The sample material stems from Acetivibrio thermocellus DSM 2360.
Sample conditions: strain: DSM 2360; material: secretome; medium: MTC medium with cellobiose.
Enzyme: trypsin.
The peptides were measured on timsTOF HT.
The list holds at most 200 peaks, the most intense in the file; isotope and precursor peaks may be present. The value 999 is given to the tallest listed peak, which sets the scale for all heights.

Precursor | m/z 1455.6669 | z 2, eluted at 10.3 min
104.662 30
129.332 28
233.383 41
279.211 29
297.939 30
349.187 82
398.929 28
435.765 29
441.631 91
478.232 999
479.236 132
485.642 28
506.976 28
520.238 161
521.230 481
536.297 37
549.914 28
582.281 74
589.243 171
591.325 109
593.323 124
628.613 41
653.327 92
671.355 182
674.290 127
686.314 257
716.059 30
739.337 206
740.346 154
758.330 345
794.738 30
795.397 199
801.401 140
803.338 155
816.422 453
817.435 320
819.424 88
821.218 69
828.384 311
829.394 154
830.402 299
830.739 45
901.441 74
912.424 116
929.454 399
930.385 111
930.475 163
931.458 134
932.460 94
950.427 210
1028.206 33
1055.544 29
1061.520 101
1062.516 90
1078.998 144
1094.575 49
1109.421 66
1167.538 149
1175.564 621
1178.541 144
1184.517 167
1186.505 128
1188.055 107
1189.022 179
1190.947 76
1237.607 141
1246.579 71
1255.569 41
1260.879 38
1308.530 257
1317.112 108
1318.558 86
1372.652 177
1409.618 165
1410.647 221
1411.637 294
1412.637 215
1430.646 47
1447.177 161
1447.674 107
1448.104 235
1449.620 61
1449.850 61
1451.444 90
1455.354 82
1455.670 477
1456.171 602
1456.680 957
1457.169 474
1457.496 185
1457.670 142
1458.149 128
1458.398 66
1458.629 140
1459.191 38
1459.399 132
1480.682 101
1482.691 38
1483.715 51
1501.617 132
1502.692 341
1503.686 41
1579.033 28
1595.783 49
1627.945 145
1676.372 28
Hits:
1. EYFVFAATGSEDIAYANMNPQIEAMK - 90%
PTMs: none | Elemental formula: C130H192N30O42S2 | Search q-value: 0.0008 | Protein's organism: Acetivibrio thermocellus | Observed mass: 2909.319 Da | Stretches of unproven order: E1-F5, G9-I13, A14-Y15, P20-Q21, A24-K26
Peak identities:
| m/z | ion |
|---|---|
| 349.187 | y3 |
| 478.232 | y4 |
| 591.325 | y5 |
| 816.422 | y7 |
| 930.475 | y8 |
| 1061.520 | y9 |
| 1175.564 | y10 |
| 1246.579 | y11 |
| 1480.682 | y13 |
| 686.314 | b5 |
| 828.384 | b7 |
| 929.454 | b8 |
| 1430.646 | b13 |
| 521.230 | b4-H2O |
| 739.337 | b6-H2O |
| 1184.517 | b11-H2O |
| 901.441 | a8 |
| 1447.177 | prec-NH3++ |
| 1455.670 | prec++ |
| 479.236 | y4 isotope |
| 740.346 | b6-H2O isotope |
| 829.394 | b7 isotope |
| 1062.516 | y9 isotope |
| 1447.674 | prec-NH3++ isotope |
| 1456.171 | prec++ isotope |
| 1456.680 | prec++ 2nd isotope |